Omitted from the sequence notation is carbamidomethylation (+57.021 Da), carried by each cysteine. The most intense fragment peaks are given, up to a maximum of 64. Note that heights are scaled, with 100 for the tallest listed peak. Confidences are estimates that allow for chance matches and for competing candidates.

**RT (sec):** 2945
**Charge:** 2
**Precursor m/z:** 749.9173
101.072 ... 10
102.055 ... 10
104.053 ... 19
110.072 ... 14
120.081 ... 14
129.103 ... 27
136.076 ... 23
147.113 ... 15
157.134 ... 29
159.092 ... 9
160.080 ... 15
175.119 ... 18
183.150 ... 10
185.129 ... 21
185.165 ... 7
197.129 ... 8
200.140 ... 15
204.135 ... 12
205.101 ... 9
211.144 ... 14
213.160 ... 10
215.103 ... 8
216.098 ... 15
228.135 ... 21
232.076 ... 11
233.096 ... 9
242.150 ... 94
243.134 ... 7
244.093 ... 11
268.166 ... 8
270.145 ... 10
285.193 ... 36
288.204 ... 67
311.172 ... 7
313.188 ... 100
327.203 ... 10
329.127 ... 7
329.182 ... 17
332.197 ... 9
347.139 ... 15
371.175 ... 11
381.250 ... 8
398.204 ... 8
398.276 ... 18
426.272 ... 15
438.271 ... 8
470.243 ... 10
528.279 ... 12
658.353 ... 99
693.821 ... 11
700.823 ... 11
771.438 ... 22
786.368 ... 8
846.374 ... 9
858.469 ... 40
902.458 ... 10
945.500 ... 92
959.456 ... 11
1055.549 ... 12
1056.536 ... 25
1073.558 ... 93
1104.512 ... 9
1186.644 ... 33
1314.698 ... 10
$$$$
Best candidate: ALGAIQSSLPASDLR
Confidence: 99%
Elemental formula: C64H111N19O22; Mass error: +3.3 ppm; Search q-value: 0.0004; Protein: Tax1-binding protein 1 homolog B-like (LOC116302967, A0A6P8IPH2); Measured neutral mass: 1497.820 Da
Matched peaks: {"y1+": 175.119, "y2+": 288.204, "y6+": 658.353, "y7+": 771.438, "y8+": 858.469, "y9+": 945.500, "y10+": 1073.558, "y11+": 1186.644, "y13+": 1314.698, "b2+": 185.129, "b3+": 242.150, "b4+": 313.188, "b5+": 426.272, "y10-H2O+": 1055.549, "y10-NH3+": 1056.536, "y10-H2O++": 528.279, "a2+": 157.134, "a4+": 285.193, "a5+": 398.276, "internal LP-CO": 183.150, "internal LP": 211.144, "internal QS": 216.098, "internal IQS-H2O": 311.172, "internal IQS": 329.182, "imm(Q)": 101.072}

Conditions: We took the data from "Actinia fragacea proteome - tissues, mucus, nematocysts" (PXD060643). Origin (species): Actinia fragacea. Recorded for this sample: extract: SDT buffer protein extract, trypsin digest. The enzyme used for digestion was trypsin. The peptide ions were fragmented by HCD; the mass spectrometer was Q Exactive HF.